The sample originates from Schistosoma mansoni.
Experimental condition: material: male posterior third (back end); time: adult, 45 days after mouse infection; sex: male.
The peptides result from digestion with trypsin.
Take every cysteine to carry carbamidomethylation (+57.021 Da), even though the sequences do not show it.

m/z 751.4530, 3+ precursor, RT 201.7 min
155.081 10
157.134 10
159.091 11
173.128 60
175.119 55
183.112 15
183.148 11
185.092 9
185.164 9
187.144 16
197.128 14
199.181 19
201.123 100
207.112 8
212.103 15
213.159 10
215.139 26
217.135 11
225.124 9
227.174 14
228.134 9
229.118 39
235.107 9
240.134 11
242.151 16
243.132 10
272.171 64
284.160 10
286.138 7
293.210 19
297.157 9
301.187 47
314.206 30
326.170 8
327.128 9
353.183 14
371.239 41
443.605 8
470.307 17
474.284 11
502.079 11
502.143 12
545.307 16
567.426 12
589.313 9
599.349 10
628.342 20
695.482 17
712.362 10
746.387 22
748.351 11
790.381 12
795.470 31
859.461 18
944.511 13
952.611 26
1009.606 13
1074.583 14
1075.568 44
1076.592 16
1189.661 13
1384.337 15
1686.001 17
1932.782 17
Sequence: KLVLIGAISGVGATILM[Oxidation]EVVPR (prob. 90%)
Monoisotopic mass: 2251.3338 Da | Precursor error: +1.5 ppm | Matched intensity: 29% | Order not fixed by the main ion series: K1-I5, G6-A7, I8-G10, V11-I15
Marked peaks:
155.081 10 n/a
157.134 10 n/a
159.091 11 n/a
173.128 60 n/a
175.119 55 y1
183.112 15 n/a
183.148 11 n/a
185.092 9 n/a
185.164 9 n/a
187.144 16 n/a
197.128 14 n/a
199.181 19 n/a
201.123 100 n/a
207.112 8 n/a
212.103 15 n/a
213.159 10 n/a
215.139 26 n/a
217.135 11 n/a
225.124 9 n/a
227.174 14 n/a
228.134 9 VGA internal
229.118 39 n/a
235.107 9 n/a
240.134 11 n/a
242.151 16 IGA internal
243.132 10 n/a
272.171 64 y2
284.160 10 n/a
286.138 7 n/a
293.210 19 n/a
297.157 9 n/a
301.187 47 n/a
314.206 30 n/a
326.170 8 n/a
327.128 9 n/a
353.183 14 n/a
371.239 41 y3
443.605 8 n/a
470.307 17 y4
474.284 11 n/a
502.079 11 n/a
502.143 12 n/a
545.307 16 n/a
567.426 12 b5
589.313 9 n/a
599.349 10 y5
628.342 20 n/a
695.482 17 b7
712.362 10 n/a
746.387 22 y6
748.351 11 n/a
790.381 12 n/a
795.470 31 y7-CH4SO
859.461 18 y7
944.511 13 n/a
952.611 26 b10
1009.606 13 y9-CH4SO
1074.583 14 n/a
1075.568 44 n/a
1076.592 16 n/a
1189.661 13 n/a
1384.337 15 n/a
1686.001 17 n/a
1932.782 17 n/a